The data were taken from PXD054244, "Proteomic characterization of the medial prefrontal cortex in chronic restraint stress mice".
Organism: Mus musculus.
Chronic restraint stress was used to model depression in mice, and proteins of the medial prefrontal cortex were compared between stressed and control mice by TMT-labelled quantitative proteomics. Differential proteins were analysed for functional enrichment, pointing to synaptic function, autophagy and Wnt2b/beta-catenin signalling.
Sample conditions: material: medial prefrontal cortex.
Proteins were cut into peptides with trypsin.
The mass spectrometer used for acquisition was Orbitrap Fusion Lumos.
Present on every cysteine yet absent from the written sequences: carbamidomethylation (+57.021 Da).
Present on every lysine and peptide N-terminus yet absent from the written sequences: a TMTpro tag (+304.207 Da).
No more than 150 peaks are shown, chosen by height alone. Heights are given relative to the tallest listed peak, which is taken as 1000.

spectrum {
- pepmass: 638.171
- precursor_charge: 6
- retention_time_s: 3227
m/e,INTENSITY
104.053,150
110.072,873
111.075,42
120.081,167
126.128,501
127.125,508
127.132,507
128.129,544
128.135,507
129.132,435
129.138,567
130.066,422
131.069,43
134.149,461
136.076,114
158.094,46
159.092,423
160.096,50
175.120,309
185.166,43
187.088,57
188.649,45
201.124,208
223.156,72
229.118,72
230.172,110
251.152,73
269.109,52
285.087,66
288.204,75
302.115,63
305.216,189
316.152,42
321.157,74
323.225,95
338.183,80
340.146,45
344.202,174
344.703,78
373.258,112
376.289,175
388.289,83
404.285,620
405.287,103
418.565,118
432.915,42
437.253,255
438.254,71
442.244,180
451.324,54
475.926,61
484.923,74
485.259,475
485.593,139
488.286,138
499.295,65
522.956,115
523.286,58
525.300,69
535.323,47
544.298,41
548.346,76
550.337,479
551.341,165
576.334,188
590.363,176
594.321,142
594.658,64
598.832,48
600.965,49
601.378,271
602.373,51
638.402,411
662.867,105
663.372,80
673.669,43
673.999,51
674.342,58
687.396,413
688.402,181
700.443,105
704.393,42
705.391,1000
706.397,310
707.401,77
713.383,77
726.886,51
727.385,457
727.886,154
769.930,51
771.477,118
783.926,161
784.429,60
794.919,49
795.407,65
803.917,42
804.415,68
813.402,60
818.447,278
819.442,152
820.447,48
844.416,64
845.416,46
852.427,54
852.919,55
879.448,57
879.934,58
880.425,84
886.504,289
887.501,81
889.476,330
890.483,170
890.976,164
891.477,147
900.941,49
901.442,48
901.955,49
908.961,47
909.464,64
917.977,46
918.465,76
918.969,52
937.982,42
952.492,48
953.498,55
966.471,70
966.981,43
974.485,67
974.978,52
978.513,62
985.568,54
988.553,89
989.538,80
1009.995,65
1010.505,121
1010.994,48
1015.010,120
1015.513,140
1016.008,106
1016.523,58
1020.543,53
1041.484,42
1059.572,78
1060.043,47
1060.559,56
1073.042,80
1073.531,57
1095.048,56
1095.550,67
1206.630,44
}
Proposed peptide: VWDLSDIDKDGHLDRDEFAVAMHLVYR
Assignment confidence: 99%
Competing matches: n/a
Mods: only the fixed ones | Matched intensity: 59% | Cleavages seen: 15 of 26 | Protein: Epidermal growth factor receptor substrate 15-like 1 (Eps15l1, Q60902) | Position in protein: 167-193 | Species: Mus musculus | Observed mass: 3822.982 Da
Annotated peaks:
104.053: imm M
110.072: imm H
111.075: imm H isotope
120.081: imm F
126.128: reporter ion
127.125: reporter ion
127.132: reporter ion
128.129: reporter ion
128.135: reporter ion
129.132: reporter ion
129.138: reporter ion
134.149: reporter ion
136.076: imm Y
158.094: y1-17
159.092: imm W
160.096: imm W isotope
175.120: y1
201.124: int. LS
223.156: int. HL-28
229.118: int. DL
251.152: int. HL
269.109: int. MH
302.115: int. WD
305.216: intact tag
316.152: int. DLS
321.157: y2-17
338.183: y2
340.146: int. AMH
344.202: y5^2
344.703: y5^2 isotope
376.289: a1
404.285: b1
405.287: b1 isotope
437.253: y3
438.254: y3 isotope
550.337: y4
551.341: y4 isotope
590.363: b2
687.396: y5
688.402: y5 isotope
705.391: b3
706.397: b3 isotope
707.401: b3 2nd isotope
795.407: y13-17^2
803.917: y13^2
804.415: y13^2 isotope
852.427: y14-18^2
889.476: y7
890.483: y7 isotope
908.961: y15-18^2
909.464: y15-17^2
917.977: y15^2
988.553: y8
1015.010: y17^2
1015.513: y17^2 isotope
1016.008: y17^2 2nd isotope
1020.543: b6
1059.572: y9